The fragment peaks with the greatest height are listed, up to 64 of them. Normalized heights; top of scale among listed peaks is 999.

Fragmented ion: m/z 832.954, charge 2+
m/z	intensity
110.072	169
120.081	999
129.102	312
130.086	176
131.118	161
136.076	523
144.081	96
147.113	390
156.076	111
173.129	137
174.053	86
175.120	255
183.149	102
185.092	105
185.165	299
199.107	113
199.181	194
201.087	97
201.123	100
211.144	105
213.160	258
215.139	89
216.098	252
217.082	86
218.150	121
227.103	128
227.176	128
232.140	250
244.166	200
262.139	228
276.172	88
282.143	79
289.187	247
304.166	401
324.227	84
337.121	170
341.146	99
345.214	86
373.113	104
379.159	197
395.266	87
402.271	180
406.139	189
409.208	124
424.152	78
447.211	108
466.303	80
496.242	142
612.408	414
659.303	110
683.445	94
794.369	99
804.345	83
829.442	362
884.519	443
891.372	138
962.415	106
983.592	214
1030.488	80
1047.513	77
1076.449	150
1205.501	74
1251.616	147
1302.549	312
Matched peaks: 147.113 y1 +K | 218.150 y2 +A | 289.187 y3 +A | 402.271 y4 +I | 612.408 y6 +PI | 683.445 y7 +A | 884.519 y9 +SN | 983.592 y10 +V | 304.166 b2 +IW[Trp->Kynurenin] | 129.102 y1-H2O | 130.086 y1-NH3 | 201.123 y2-NH3 | 276.172 a2 | 324.227 int(PII) | 379.159 int(TNY) | 395.266 int(APII) | 466.303 int(PIIAA) | 136.076 immonium Y
Top hit: IW[Trp->Kynurenin]TNYVSNAPIIAAK (probable, 90%)
Elemental formula: C77H121N19O22
Calculated monoisotopic mass: 1663.8934 Da
Matched intensity: 35%
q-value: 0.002
Precursor neutral mass: 1663.893 Da

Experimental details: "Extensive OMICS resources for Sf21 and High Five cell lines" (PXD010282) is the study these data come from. Organisms in this study: Spodoptera frugiperda and Trichoplusia ni. The sample: strain: Sf21; material: cells; extract: tryptic peptides, high pH reversed-phase prefractionated; method: MaxQuant Andromeda peak list, HCD FTMS. The digest was prepared with trypsin. Where isotope peaks gave a fragment's charge, it was converted to its singly charged m/z.